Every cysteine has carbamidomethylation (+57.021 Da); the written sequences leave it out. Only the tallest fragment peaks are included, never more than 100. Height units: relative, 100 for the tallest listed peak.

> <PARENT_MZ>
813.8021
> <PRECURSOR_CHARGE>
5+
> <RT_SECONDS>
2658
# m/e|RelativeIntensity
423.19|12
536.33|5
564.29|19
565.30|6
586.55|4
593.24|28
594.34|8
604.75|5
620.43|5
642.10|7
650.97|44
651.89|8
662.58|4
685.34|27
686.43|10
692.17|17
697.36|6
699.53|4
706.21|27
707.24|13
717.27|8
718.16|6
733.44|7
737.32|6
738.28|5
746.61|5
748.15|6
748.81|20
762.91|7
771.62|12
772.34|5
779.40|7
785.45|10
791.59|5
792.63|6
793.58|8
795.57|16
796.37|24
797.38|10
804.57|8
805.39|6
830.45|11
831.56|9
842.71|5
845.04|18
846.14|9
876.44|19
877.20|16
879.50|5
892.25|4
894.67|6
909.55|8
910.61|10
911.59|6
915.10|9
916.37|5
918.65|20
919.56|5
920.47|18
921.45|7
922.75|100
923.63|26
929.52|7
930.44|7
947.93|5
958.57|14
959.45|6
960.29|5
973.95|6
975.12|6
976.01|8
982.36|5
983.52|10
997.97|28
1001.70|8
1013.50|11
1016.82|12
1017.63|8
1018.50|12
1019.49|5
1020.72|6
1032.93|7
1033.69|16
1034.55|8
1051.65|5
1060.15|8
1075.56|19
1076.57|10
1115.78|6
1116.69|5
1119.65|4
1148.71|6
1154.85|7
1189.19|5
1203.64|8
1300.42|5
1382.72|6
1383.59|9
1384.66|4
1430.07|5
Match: KVQHAPPEMGPQPCAEASWQFFMSDKPLHLSVSLSK [high, 99%]
Modifications: only the fixed ones; Chemical formula: C182H278N48O52S3; Monoisotopic mass: 4063.9747 Da; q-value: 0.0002; Protein: S-arrestin (Sag, P15887); Protein positions: 177-212; Measured neutral mass: 4063.974 Da
Assignments: y24+++ 922.75, b12++ 650.97, y16++ 918.65, b10 or y18++ 1075.56, b5 564.29, y15++ 845.04, b18++ 958.57, y14++ 771.62, y27+++ 1016.82, b9 1018.50, y9 983.52, b17++ or b24+++ 915.10, y24++ 1383.59, y7 733.44, b5 13C 565.30, y6 620.43, b9 13C 1019.49, b21++ 1189.19, b19++ 1051.65

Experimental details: The biological source of the sample is Rattus norvegicus. Retina proteins trypsin-digested, C18 cleanup; nanoLC (bioZen Peptide XB-C18, 15 cm, 100 min gradient) on LTQ Orbitrap Velos Pro, data-dependent acquisition, Orbitrap MS1 at 60,000, ion-trap CID MS/MS; label-free spectral counting. Sample details: strain: Brown Norway; material: retina. Cleaved with trypsin. The experiment used LTQ Orbitrap Velos as its mass spectrometer. Fragments were measured at unit resolution, so match them within 0.5 m/z.